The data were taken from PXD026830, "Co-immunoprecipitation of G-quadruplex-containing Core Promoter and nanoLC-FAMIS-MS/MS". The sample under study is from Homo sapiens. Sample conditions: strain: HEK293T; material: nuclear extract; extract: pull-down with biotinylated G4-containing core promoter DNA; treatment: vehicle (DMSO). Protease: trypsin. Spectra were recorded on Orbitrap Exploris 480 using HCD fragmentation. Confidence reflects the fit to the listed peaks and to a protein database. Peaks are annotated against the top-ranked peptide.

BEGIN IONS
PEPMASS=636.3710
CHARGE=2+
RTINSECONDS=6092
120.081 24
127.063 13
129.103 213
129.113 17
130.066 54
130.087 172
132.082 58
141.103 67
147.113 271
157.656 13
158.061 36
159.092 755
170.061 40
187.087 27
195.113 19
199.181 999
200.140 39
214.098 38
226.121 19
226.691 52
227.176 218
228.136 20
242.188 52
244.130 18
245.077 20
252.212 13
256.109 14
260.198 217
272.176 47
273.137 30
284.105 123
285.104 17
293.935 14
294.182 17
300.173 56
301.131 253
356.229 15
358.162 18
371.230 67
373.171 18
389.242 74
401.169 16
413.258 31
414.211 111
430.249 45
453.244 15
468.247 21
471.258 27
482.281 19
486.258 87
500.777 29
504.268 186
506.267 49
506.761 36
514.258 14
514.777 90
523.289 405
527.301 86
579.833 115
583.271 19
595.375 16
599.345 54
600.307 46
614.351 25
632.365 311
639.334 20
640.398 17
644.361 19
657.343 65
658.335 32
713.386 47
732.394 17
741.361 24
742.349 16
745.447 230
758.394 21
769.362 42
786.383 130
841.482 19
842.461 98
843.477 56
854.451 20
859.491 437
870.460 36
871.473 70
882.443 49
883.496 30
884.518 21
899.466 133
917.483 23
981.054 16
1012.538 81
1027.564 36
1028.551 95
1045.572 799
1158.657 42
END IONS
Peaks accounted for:
147.113: y1 +K
260.198: y2 +L
389.242: y3 +E
504.268: y4 +D
632.365: y5 +K
745.447: y6 +I
859.491: y7 +N
430.249: y7++
1045.572: y8 +W
523.289: y8++
1158.657: y9 +I
579.833: y9++
227.176: b2 +LI
413.258: b3 +W
527.301: b4 +N
129.103: y1-H2O
130.087: y1-NH3
242.188: y2-H2O
371.230: y3-H2O
486.258: y4-H2O
614.351: y5-H2O
841.482: y7-H2O
842.461: y7-NH3
1027.564: y8-H2O
1028.551: y8-NH3
514.777: y8-NH3++
199.181: a2
200.140: NI-CO internal
228.136: NI internal
244.130: KD internal
245.077: DE internal
272.176: IW-CO internal
273.137: WN-CO internal
300.173: IW internal
301.131: WN internal
356.229: NIK internal
358.162: DEL internal
373.171: KDE internal
471.258: NIKD internal
159.092: W immonium
First choice: LIWNIKDELK [very strong]
Modified residues: none
Elemental formula: C60H98N14O16
Mass error: -0.8 ppm
Bonds covered: 9 of 9
Protein: Poly [ADP-ribose] polymerase 1 (PARP1, P09874)
Location: 244-253